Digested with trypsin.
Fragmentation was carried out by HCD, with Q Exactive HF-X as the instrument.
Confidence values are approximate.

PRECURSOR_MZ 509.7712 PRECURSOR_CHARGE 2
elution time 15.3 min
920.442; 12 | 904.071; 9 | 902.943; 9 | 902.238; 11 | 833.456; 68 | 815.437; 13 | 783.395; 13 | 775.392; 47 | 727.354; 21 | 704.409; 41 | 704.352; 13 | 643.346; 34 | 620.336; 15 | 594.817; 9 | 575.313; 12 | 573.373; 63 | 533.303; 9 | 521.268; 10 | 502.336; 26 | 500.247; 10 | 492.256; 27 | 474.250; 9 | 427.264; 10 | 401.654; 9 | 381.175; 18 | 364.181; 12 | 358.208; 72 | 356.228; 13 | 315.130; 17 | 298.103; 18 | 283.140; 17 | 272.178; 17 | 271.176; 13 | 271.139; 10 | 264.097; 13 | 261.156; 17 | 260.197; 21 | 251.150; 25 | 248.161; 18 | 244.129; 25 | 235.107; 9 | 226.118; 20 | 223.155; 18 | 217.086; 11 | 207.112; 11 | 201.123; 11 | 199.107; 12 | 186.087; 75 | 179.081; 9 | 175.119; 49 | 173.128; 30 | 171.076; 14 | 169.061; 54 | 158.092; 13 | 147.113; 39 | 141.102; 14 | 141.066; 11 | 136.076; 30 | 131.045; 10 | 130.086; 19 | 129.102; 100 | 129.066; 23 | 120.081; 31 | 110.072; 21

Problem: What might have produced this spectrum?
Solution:
* GQEMAK(gg)LK (99%)

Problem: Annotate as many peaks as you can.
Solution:
m/z 129.102: y(1)-18
m/z 130.086: y(1)-17
m/z 147.113: y(1)
m/z 158.092: a(2)
m/z 169.061: b(2)-17
m/z 186.087: b(2)
m/z 260.197: y(2)
m/z 298.103: b(3)-17
m/z 315.130: b(3)
m/z 427.264: internal AK(gg)L
m/z 502.336: y(3)
m/z 573.373: y(4)
m/z 704.409: y(5)
m/z 833.456: y(6)

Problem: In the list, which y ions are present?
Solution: y1, y2, y3, y4, y5 and y6.

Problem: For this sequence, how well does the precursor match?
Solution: Theoretical m/z 509.7711; mass error +0.1 ppm.

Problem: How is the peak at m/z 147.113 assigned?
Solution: Identity of m/z 147.113: y(1) - the last residue (K), charge 1+.

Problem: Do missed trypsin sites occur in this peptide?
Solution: None.